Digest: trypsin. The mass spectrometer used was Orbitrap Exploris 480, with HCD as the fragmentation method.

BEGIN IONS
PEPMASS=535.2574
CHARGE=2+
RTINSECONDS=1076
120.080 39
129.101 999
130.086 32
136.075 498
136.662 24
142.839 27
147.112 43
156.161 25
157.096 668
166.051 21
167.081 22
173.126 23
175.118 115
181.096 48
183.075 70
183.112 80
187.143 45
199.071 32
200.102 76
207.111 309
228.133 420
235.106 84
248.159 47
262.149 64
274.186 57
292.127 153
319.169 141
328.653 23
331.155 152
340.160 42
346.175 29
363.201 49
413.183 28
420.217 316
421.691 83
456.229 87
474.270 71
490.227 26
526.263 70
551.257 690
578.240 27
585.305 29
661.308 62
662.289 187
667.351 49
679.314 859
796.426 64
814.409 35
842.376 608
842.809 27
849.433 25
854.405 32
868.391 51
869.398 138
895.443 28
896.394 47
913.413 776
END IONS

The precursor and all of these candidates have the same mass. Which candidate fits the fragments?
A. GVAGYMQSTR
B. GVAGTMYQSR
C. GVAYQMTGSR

It is C, GVAYQMTGSR. b and y ions matched: 7 for A, 7 for B and 12 for C.

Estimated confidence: confident, 99%
Annotation:
m/z 129.10: a2
m/z 679.31: y6
m/z 913.41: y8
m/z 551.26: y5
m/z 157.10: b2
m/z 842.38: y7
m/z 136.08: imm(Y)
m/z 228.13: b3
m/z 420.22: y4
m/z 207.11: int(AY-CO)
m/z 662.29: y6-NH3
m/z 292.13: int(YQ)
m/z 331.16: y6-H2O^2
m/z 319.17: y3
m/z 175.12: y1
m/z 235.11: int(AY)
m/z 421.69: y7^2
m/z 262.15: y2
m/z 661.31: y6-H2O
m/z 896.39: y8-NH3
m/z 340.16: y6^2
m/z 413.18: y7-NH3^2